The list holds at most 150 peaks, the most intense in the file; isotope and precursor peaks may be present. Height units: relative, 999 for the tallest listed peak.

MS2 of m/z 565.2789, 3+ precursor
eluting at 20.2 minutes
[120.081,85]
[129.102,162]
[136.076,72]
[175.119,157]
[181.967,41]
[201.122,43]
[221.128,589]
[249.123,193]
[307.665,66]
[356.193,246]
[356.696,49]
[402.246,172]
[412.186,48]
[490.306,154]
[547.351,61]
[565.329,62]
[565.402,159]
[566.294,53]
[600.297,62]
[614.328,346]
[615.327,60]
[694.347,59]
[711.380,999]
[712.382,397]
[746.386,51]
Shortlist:
1. TFEKSTM[+15.9949]AAPPDNLR [good]
Elemental formula: C72H116N20O25S; Calculated monoisotopic mass: 1692.8141 Da; Error: +0.4 ppm; Intensity explained: 79%; Cleavages seen: 6 of 14; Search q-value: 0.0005; Protein: chitinase (AFUA_3G07160, A4D9F7); Cleavage: one end was not made by the enzyme; Stretches of unproven order: T1-F2, E3-T6, M7-A9, P11-D12, N13-L14
Peak assignments: 711.380 [y6], 221.128 [a2], 712.382 [y6 isotope], 614.328 [y5], 356.193 [y6^2], 249.123 [b2], 402.246 [y3], 175.119 [y1], 120.081 [immonium F], 307.665 [y5^2], 615.327 [y5 isotope], 694.347 [b6], 356.696 [y6^2 isotope], 412.186 [b7-H2O^2]

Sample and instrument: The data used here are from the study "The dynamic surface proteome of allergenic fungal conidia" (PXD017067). The sample: material: resting conidia. Digestion: trypsin. Spectra were acquired on Q Exactive.